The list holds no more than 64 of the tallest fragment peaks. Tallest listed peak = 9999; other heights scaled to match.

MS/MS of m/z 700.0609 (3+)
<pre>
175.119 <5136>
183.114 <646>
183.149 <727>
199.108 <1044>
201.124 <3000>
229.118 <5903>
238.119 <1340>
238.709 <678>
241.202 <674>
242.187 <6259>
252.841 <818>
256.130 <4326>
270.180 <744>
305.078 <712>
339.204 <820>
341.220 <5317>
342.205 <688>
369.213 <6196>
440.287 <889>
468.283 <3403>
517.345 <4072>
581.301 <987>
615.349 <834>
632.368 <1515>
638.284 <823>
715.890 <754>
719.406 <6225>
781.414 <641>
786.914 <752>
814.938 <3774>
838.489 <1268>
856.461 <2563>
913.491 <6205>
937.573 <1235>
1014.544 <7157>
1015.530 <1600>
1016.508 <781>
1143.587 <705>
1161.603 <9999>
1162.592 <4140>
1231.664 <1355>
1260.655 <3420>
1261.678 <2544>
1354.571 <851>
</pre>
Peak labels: 175.119 y1 | 199.108 internal-PT | 201.124 a2 | 229.118 b2 | 238.119 internal-PTG-H2O | 242.187 internal-LK | 256.130 internal-PTG | 270.180 internal-GLV | 342.205 b3 | 369.213 internal-PTGL | 440.287 internal-LKPT | 468.283 internal-PTGLV | 517.345 y4 | 581.301 y10^2 | 615.349 y5-NH3 | 632.368 y5 | 715.890 y13^2 | 719.406 y6 | 814.938 y15^2 | 838.489 b8 | 856.461 y7 | 913.491 y8 | 937.573 b9 | 1014.544 y9 | 1143.587 y10-H2O | 1161.603 y10 | 1260.655 y11
Interpretation: LDLKPTGLVFTGHSDTLKR
Probability: 99%
Modified residues: none | Chemical formula: C94H156N26O28 | Monoisotopic mass: 2097.1582 Da | Precursor mass error: +1.3 ppm | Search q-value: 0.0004 | From protein: CS domain-containing protein (SMACR_02474, A0A8S8ZKS4)

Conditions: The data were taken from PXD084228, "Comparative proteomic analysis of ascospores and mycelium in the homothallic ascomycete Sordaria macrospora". Biological source: Sordaria macrospora. Mycelium (liquid SWG, 4 days) or ascospores (solid SWG, 9-12 days) ground in liquid nitrogen, lysed; 12% SDS-PAGE lanes cut into 6 slices, in-gel digestion, C18 STAGE tips; nanoLC C18 on Q Exactive HF, data-dependent top-10 HCD. Experimental condition: genotype: wild type; medium: SWG medium. Cleaved with trypsin. MS instrument: Q Exactive HF | fragmentation: HCD.